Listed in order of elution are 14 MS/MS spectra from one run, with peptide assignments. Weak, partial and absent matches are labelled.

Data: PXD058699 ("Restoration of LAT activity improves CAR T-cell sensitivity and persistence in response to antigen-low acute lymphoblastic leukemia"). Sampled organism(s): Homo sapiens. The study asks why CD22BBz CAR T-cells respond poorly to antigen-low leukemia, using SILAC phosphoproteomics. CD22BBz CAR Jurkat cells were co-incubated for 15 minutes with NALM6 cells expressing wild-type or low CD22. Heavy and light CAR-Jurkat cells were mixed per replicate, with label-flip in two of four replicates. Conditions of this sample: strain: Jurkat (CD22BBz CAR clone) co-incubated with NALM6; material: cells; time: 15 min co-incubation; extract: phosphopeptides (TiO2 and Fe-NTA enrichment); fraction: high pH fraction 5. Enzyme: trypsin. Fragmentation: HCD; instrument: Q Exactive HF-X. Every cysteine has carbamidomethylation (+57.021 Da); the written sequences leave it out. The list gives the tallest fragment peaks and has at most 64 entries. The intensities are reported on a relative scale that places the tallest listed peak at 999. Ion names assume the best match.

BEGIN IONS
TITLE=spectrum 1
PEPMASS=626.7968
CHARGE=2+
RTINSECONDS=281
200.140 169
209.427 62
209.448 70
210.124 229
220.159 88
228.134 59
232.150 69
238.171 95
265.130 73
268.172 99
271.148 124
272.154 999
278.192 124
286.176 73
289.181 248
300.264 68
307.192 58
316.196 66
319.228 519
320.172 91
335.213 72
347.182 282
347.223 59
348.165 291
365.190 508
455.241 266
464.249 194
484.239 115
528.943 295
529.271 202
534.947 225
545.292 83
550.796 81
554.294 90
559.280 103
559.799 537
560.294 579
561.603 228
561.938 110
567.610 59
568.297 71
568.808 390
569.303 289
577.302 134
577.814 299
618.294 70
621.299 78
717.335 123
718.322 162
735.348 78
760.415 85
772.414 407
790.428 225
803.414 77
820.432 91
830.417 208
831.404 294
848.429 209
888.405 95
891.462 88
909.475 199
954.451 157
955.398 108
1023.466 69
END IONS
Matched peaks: y2 238.171, y8 888.405, b2 228.134, b3 365.190, b7 735.348, b8 848.429, y2-H2O 220.159, y3-H3PO4 307.192, y8-H3PO4 790.428, y9-H3PO4²⁺ 464.249, b2-H2O 210.124, b3-H2O 347.182, b3-NH3 348.165, b7-H2O 717.335, b7-NH3 718.322, b8-H2O 830.417, b8-NH3 831.404, a2 200.140, a8 820.432, p-H3PO4²⁺ 577.814, p-NH3²⁺ 618.294, int(PDTGI) 484.239
Possible sequences:
#1 QVHPDTGIS(ph)SK(+4) (favoured)
#2 QVHPDTGISS(ph)K(+4) (outside chance)
Positional isomers that this scan does not fully resolve.

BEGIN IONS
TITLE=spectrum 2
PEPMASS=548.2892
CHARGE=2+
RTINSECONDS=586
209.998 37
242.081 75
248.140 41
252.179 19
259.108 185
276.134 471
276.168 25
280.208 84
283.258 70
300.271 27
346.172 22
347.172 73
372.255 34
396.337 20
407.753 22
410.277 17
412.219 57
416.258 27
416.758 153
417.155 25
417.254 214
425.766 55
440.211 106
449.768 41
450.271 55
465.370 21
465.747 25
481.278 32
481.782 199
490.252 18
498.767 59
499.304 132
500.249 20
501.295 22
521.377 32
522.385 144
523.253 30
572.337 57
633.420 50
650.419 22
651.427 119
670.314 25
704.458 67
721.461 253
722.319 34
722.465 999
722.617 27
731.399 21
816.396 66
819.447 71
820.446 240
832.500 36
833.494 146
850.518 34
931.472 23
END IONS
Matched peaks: y2 283.258, y7 820.446, b2 276.134, b3 347.172, y5-H3PO4 522.385, y6-H3PO4 651.427, y6-H2O 731.399, y7-H3PO4 722.465, y8-H3PO4 850.518, y8-NH3 931.472, y8-H3PO4²⁺ 425.766, y8-H2O²⁺ 465.747, b2-NH3 259.108, a2 248.140, p-H3PO4²⁺ 499.304
Possible sequences:
#1 FQAEGS(ph)LK(+4)K(+4) (secure)
Modified residues: phosphorylation on S6, a SILAC label on K8 and a SILAC label on K9 | Backbone bonds with an ion: 3 of 8 | From protein: Cell division cycle 7-related protein kinase (CDC7, O00311) | Organism: Homo sapiens | Stretches of unproven order: F1-Q2, E4-L7

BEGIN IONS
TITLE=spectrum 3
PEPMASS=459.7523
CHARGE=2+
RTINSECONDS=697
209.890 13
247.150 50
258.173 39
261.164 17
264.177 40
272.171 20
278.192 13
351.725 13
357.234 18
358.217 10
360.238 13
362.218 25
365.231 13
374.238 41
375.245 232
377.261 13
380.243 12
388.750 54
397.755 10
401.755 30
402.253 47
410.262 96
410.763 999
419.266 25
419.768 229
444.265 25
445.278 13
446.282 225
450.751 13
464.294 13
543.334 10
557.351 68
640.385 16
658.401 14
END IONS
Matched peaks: y2 278.192, y3 375.245, b2 264.177, b3 377.261, y2-NH3 261.164, y3-H2O 357.234, y3-NH3 358.217, y4-H3PO4 444.265, y5-H3PO4 557.351, b2-NH3 247.150, b3-NH3 360.238, b4-H3PO4 446.282, b5-H3PO4 543.334, b5-H3PO4²⁺ 272.171, b6-H3PO4 640.385, p-H3PO4²⁺ 410.763, p-H2O²⁺ 450.751
Possible sequences:
#1 TR(+6)LS(ph)PPR(+6) (secure)
Modified residues: a heavy SILAC label on R2, phosphorylation on S4 and a heavy SILAC label on R7 | Backbone bonds with an ion: 4 of 6 | From protein: RNA-binding protein 14 (RBM14, Q96PK6) | Organism: Homo sapiens | Stretches of unproven order: T1-R2, P6-R7

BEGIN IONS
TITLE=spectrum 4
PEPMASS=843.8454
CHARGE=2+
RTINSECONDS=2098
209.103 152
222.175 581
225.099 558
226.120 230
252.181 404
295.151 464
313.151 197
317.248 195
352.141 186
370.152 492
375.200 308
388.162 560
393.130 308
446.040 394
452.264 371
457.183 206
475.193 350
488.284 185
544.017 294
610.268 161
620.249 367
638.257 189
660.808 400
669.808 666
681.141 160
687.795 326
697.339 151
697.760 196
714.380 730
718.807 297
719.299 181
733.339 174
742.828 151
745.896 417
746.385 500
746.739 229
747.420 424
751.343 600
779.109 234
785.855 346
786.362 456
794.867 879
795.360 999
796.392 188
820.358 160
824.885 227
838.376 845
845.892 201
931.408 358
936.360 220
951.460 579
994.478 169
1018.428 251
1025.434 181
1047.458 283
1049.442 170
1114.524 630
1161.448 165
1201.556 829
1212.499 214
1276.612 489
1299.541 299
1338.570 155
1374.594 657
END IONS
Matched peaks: y2 222.175, y4 452.264, y8 936.360, y9 1049.442, y10 1212.499, y11 1299.541, y12²⁺ 718.807, b3 388.162, b4 475.193, b5 638.257, b6 751.343, y8-H3PO4 838.376, y9-H3PO4 951.460, y10-H3PO4 1114.524, y11-H3PO4 1201.556, y12-H3PO4²⁺ 669.808, b3-H2O 370.152, b4-H2O 457.183, b5-H2O 620.249, b6-H2O 733.339, b7-H3PO4 820.358, p-H3PO4²⁺ 794.867, int(SH) 225.099
Possible sequences:
#1 YSHSYLS(ph)DSDTEAK(+4) (probable)
#2 YSHSYLSDS(ph)DTEAK(+4) (outside chance)
Positional isomers that this scan does not fully resolve.
Modified residues: phosphorylation on S7 and a SILAC label on K14 | Backbone bonds with an ion: 7 of 13 | From protein: Unconventional myosin-XVIIIa (MYO18A, Q92614) | Organism: Homo sapiens | Stretches of unproven order: Y1-S2, S7-D10, T11-E12, A13-K14

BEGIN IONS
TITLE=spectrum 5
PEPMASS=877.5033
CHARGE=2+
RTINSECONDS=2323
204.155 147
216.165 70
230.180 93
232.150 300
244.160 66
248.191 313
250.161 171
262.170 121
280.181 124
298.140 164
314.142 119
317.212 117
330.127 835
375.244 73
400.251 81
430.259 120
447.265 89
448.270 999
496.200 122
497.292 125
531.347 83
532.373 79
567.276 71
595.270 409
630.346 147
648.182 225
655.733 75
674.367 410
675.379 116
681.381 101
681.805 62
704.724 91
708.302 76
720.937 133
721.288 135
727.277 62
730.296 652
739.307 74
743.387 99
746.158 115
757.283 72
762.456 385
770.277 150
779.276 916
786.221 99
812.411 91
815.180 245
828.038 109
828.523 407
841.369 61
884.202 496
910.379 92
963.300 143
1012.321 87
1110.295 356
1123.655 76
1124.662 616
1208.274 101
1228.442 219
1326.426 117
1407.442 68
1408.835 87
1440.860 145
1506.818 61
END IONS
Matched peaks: y2 248.191, y5 531.347, y8²⁺ 430.259, y11 1124.662, y14 1440.860, y14²⁺ 720.937, b2 314.142, b5 630.346, b14 1506.818, y2-H2O 230.180, y15-H3PO4²⁺ 762.456, b2-H3PO4 216.165, b4-H3PO4 400.251, b5-H3PO4 532.373, b14-H3PO4 1408.835, p-H3PO4²⁺ 828.523, int(PSK(+4)) 317.212
Possible sequences:
#1 K(+4)T(ph)PSK(+4)PPAQLSPSVPK(+4) (favoured)

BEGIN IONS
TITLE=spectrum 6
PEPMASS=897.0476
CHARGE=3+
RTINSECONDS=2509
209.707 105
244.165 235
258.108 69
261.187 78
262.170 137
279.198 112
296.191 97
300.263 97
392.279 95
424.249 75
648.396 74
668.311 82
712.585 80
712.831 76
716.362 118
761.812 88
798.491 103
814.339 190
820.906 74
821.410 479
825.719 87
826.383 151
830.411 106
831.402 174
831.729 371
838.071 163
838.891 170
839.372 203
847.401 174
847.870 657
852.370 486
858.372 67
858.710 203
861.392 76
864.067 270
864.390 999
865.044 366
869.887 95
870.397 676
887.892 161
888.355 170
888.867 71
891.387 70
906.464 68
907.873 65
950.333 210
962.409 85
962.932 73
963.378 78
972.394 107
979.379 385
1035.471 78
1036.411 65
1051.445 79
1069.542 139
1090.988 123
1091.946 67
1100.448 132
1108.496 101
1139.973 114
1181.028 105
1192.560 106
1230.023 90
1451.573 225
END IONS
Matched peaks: y2 279.198, y3 392.279, y5 648.396, y8 1069.542, y13²⁺ 870.397, b2 296.191, b3 424.249, b5 668.311, b7 950.333, y2-H2O 261.187, y2-NH3 262.170, y13-H3PO4²⁺ 821.410, y13-H2O²⁺ 861.392, y15-H3PO4²⁺ 962.409, y19-H3PO4²⁺ 1230.023, b7-H3PO4 852.370, b12-H3PO4²⁺ 761.812, b14-H3PO4²⁺ 907.873, b15-H3PO4²⁺ 972.394, b16-H3PO4²⁺ 1036.411, b17-H3PO4²⁺ 1100.448, p-H3PO4³⁺ 864.390, int(QE) 258.108
Possible sequences:
#1 K(+4)YQEDS(ph)DPER(+6)S(ph)DYEEQQLQK(+4) (secure)
Modified residues: a SILAC label on K1, phosphorylation on S6, a heavy SILAC label on R10, phosphorylation on S11 and a SILAC label on K20 | Backbone bonds with an ion: 8 of 19 | From protein: RNA demethylase ALKBH5 (ALKBH5, Q6P6C2) | Organism: Homo sapiens | Stretches of unproven order: K1-Y2, E4-D5, S6-D7, P8-D12, Y13-E15, Q19-K20

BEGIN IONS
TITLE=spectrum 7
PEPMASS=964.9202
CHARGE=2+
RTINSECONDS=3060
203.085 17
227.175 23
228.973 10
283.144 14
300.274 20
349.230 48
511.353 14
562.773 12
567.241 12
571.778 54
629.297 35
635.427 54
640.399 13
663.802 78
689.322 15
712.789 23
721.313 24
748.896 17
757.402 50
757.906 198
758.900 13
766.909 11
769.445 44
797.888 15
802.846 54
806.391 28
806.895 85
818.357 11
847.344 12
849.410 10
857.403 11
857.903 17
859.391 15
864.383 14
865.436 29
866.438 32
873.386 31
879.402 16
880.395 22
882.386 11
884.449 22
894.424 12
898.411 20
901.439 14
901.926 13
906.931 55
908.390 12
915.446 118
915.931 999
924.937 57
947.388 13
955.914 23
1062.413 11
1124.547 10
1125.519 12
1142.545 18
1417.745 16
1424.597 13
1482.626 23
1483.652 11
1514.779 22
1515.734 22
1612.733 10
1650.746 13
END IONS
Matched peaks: no ion series assigned
Possible sequences: not identified

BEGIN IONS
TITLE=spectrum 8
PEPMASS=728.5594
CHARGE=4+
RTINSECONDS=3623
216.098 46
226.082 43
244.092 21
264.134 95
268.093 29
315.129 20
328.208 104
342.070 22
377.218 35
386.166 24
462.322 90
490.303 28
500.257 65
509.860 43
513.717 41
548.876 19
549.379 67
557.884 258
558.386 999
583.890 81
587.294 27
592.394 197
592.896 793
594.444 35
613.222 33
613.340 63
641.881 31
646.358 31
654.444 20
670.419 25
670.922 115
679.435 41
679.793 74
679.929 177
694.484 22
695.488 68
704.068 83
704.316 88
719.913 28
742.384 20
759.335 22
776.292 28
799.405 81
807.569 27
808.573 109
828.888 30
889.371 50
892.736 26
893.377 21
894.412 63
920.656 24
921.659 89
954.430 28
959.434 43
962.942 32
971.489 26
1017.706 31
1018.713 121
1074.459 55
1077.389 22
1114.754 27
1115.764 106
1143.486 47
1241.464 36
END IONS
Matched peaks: y4 500.257, y5 587.294, y7 759.335, b6 613.222, b7 776.292, b8 889.371, b9²⁺ 513.717, y15-H3PO4²⁺ 828.888, y16-H3PO4²⁺ 894.412, y17-H3PO4²⁺ 962.942, p-H3PO4⁴⁺ 704.068, p-H3PO4⁴⁺ M+1 704.316
Possible sequences:
#1 HGSSEDYLHMVHR(+6)LSS(ph)DDGDSSTMR(+6) (uncertain)
#2 HGSSEDYLHMVHR(+6)LS(ph)SDDGDSSTMR(+6) (uncertain)
Positional isomers that this scan does not fully resolve.
From protein: Nipped-B-like protein (NIPBL, Q6KC79) | Organism: Homo sapiens

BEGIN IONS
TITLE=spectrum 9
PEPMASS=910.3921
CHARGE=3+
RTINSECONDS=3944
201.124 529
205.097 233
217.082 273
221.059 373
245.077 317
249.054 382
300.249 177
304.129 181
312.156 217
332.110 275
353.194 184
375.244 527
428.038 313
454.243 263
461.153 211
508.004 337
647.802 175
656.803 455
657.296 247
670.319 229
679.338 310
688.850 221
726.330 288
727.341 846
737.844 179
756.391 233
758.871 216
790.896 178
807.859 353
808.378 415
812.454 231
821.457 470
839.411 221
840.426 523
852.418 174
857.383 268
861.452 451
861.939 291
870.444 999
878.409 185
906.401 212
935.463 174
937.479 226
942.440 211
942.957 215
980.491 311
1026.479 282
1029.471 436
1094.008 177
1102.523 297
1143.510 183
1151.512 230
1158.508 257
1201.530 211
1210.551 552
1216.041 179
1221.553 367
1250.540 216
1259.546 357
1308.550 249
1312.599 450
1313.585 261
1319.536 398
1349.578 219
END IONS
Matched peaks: y3 353.194, y4 454.243, y6 670.319, y7 727.341, y8 840.426, y10 1026.479, y16²⁺ 906.401, y24²⁺ 1308.550, b2 201.124, y13-H3PO4 1319.536, y14-H3PO4²⁺ 726.330, y15-H3PO4²⁺ 807.859, y16-H3PO4²⁺ 857.383, y18-H3PO4²⁺ 942.440, y20-H3PO4²⁺ 1029.471, y21-H3PO4²⁺ 1094.008, y22-H3PO4²⁺ 1151.512, y23-H3PO4²⁺ 1216.041, y24-H3PO4²⁺ 1259.546, b3-H2O 312.156, int(SED) 332.110, int(SEDE) 461.153
Possible sequences:
#1 ISEDESSGLVYK(+4)S(ph)GS(ph)GEIGSETSDK(+4) (secure)
Modified residues: a SILAC label on K12, phosphorylation on S13, phosphorylation on S15 and a SILAC label on K25 | Backbone bonds with an ion: 9 of 24 | From protein: Bridge-like lipid transfer protein family member 3B (BLTP3B, A0JNW5) | Organism: Homo sapiens | Stretches of unproven order: E3-L9, V10-S15, G16-E17, S20-E21, S23-K25

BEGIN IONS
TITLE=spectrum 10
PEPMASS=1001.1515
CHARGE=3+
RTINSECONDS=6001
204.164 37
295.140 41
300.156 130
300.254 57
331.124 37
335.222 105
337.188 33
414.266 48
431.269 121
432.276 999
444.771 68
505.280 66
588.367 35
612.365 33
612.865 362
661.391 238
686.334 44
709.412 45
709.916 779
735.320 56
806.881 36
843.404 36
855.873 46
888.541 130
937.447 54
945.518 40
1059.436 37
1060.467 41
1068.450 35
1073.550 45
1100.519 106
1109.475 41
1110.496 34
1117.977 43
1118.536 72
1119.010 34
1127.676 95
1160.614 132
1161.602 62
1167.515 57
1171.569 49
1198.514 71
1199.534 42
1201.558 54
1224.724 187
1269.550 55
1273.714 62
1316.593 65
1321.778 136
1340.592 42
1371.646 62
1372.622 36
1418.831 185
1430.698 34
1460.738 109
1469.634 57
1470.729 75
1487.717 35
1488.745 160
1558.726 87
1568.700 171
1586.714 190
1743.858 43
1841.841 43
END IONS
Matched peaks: y3 335.222, y4 432.276, y6 588.367, y9 945.518, y11 1160.614, y12 1273.714, b4 505.280, b11 1198.514, b12 1269.550, b13 1340.592, b14 1469.634, b14²⁺ 735.320, b18 1841.841, y4-H2O 414.266, b8-H3PO4 843.404, b12-H3PO4 1171.569, b14-H3PO4 1371.646, b14-H3PO4²⁺ 686.334, b17-H2O²⁺ 855.873, b18-H3PO4 1743.858, int(LEG) 300.156, int(SQD) 331.124
Possible sequences:
#1 VDR(+6)QPS(ph)GDSGLAAETSAISQDLEGVPPSK(+4) (favoured)
#2 VDR(+6)QPSGDS(ph)GLAAETSAISQDLEGVPPSK(+4) (outside chance)
Positional isomers that this scan does not fully resolve.
From protein: B-cell CLL/lymphoma 7 protein family member A (BCL7A, Q4VC05) | Organism: Homo sapiens

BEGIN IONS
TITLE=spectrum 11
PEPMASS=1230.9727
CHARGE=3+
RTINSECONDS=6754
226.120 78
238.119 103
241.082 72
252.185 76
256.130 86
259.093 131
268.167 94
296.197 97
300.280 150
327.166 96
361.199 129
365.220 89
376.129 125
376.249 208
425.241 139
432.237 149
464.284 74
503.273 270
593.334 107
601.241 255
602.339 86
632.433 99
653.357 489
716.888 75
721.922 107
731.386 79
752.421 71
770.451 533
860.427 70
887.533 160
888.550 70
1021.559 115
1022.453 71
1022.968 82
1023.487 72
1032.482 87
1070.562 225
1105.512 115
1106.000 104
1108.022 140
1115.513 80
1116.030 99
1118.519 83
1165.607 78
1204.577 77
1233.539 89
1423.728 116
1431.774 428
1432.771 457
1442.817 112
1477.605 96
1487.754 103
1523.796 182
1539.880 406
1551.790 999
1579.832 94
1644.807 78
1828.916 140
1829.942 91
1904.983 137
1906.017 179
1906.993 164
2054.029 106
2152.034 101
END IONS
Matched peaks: y6 653.357, y7 752.421, y14 1442.817, y14²⁺ 721.922, y15 1539.880, y15²⁺ 770.451, y20²⁺ 1070.562, b15 1423.728, b16 1551.790, b21 2152.034, y4-NH3 425.241, y20-H3PO4²⁺ 1021.559, b19-H3PO4 1828.916, b21-H3PO4 2054.029, b22-H2O²⁺ 1116.030, b33-H2O²⁺ 1644.807, a16 1523.796, int(PAAS) 327.166, int(PPT(ph)) 376.129, int(PPT(ph)PQ) 601.241
Possible sequences:
#1 LGSDFGSSR(+6)PAASLAQPPT(ph)PQPPPVNGILVPNGFSK(+4) (uncertain)

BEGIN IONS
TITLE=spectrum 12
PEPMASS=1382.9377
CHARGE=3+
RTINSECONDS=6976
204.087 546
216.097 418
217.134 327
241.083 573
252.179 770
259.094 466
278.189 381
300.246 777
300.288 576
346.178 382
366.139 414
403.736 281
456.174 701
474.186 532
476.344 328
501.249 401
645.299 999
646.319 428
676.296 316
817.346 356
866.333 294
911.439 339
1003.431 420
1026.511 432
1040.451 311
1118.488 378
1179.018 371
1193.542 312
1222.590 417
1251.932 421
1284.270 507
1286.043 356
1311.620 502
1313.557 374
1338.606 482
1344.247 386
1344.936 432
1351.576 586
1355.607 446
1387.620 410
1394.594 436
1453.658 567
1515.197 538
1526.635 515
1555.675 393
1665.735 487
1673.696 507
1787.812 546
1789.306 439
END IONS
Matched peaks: y4 501.249, y6 645.299, y8 817.346, y9 1003.431, y12 1351.576, y12²⁺ 676.296, b2 216.097, b4 474.186, b4-H2O 456.174, int(PFT) 346.178
Possible sequences:
#1 QSEEPFTTVLENGAGMVSSTSFNGGVS(ph)PHNWGDSGPPCK picked at isotope +2 (outside chance)
#2 QSEEPFT(ph)TVLEN(deam)GAGMVSSTSFNGGVSPHNWGDSGPPCK picked at isotope +1 (outside chance)
#3 QSEEPFTT(ph)VLENGAGMVSSTSFNGGVSPHNWGDSGPPCK picked at isotope +2 (outside chance)
#4 QSEEPFT(ph)TVLENGAGMVSSTSFN(deam)GGVSPHNWGDSGPPCK picked at isotope +1 (outside chance)

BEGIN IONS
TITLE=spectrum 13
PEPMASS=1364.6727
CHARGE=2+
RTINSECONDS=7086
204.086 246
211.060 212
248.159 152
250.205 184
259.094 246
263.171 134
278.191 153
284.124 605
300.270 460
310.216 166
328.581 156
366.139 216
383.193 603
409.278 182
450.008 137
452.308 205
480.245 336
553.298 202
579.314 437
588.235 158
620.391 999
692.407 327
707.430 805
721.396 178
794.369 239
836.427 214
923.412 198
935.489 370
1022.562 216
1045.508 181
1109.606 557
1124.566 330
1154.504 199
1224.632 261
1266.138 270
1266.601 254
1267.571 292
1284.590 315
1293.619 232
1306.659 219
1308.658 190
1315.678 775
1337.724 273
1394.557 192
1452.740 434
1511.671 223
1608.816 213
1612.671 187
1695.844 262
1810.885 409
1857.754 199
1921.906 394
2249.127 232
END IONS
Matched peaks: y4 452.308, y6 620.391, y7 707.430, y21 2249.127, y24²⁺ 1266.601, b4 383.193, b5 480.245, b6 579.314, b7 692.407, b9 935.489, b13 1293.619, y10-H3PO4 1022.562, y11-H3PO4 1109.606, y12-H3PO4 1224.632, y13-H3PO4 1337.724, y14-H3PO4 1452.740, y16-H3PO4 1608.816, y17-H3PO4 1695.844, y18-H3PO4 1810.885, y22-H3PO4²⁺ 1124.566, y25-H3PO4²⁺ 1266.138, p-H3PO4²⁺ 1315.678, int(PAD) 284.124, int(PVLQD) 553.298
Possible sequences:
#1 VPADPVLQDSGVDLDSFS(ph)VSPASTLK(+4) (favoured)
#2 VPADPVLQDSGVDLDS(ph)FSVSPASTLK(+4) (outside chance)
#3 VPADPVLQDSGVDLDSFSVS(ph)PASTLK(+4) (outside chance)
Positional isomers that this scan does not fully resolve.
From protein: Centrosomal protein of 68 kDa (CEP68, Q76N32) | Organism: Homo sapiens

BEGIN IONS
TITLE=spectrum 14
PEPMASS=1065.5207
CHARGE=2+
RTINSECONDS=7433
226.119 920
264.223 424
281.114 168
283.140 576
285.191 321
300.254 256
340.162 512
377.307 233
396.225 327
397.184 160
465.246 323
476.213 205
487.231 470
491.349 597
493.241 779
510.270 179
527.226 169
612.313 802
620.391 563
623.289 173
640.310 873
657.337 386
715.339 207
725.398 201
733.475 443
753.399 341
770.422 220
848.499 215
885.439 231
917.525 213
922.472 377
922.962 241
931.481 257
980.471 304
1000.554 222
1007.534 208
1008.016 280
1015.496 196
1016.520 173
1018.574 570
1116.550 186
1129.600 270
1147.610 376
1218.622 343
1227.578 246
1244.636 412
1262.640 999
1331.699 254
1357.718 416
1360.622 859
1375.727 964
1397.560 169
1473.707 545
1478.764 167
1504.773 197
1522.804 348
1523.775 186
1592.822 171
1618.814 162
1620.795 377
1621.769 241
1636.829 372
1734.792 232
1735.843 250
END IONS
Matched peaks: y2 264.223, y3 377.307, y4 491.349, y5 620.391, y6 733.475, y7 848.499, y8 1015.496, y9 1116.550, y11 1360.622, y12 1473.707, y13 1620.795, y14 1734.792, y16²⁺ 980.471, b4 396.225, b5 510.270, b6 657.337, b7 770.422, b8 885.439, b12 1397.560, y8-H3PO4 917.525, y9-H3PO4 1018.574, y10-H3PO4 1147.610, y10-H2O 1227.578, y11-H3PO4 1262.640, y12-H3PO4 1375.727, y13-H3PO4 1522.804, y14-H3PO4 1636.829, y16-H3PO4²⁺ 931.481, b5-NH3 493.241, b6-NH3 640.310, b7-NH3 753.399, p-H3PO4²⁺ 1016.520, int(PQ) 226.119, int(GPQ) 283.140, int(PQN) 340.162, int(GPQN) 397.184, int(PQNF) 487.231, int(PQNFID) 715.339
Possible sequences:
#1 LGPQNFIDETS(ph)DIENLLK(+4) (probable)
Modified residues: phosphorylation on S11 and a SILAC label on K18 | Backbone bonds with an ion: 14 of 17 | From protein: Ribosome biogenesis protein BMS1 homolog (BMS1, Q14692) | Organism: Homo sapiens | Stretches of unproven order: L1-G2, P3-Q4, L17-K18